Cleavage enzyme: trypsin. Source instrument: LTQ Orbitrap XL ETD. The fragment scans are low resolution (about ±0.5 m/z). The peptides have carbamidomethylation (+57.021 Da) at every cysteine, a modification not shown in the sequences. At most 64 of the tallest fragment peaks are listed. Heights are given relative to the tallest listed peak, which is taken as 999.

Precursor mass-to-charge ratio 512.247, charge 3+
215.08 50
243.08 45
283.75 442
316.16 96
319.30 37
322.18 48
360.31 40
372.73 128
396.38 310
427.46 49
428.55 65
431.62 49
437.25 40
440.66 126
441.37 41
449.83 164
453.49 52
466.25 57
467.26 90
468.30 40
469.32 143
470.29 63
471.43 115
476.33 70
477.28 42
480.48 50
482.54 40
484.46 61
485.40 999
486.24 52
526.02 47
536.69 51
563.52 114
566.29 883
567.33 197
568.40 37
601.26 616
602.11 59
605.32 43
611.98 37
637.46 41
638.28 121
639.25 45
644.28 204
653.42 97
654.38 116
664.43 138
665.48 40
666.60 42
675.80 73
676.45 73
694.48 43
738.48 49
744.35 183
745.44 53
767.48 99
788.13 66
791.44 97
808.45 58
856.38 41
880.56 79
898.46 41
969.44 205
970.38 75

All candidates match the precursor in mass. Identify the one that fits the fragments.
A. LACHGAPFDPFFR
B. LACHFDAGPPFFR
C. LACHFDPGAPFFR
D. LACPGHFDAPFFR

It's C: LACHFDPGAPFFR. Matching the b and y ions to the spectrum gives 9 for A, 14 for B, 18 for C and 11 for D.

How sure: 99%
Peak assignments: 322.18 = y2 +FR, 469.32 = y3 +F, 566.29 = y4 +P, 283.75 = y4 2+, 637.46 = y5 +A, 694.48 = y6 +G, 791.44 = y7 +P, 396.38 = y7 2+, 675.80 = y11 2+, 744.35 = b6, 372.73 = b6 2+, 898.46 = b8 +PG, 449.83 = b8 2+, 969.44 = b9 +A, 485.40 = b9 2+, 440.66 = b8-H2O 2+, 567.33 = y4 M+1, 745.44 = b6 M+1, 970.38 = b9 M+1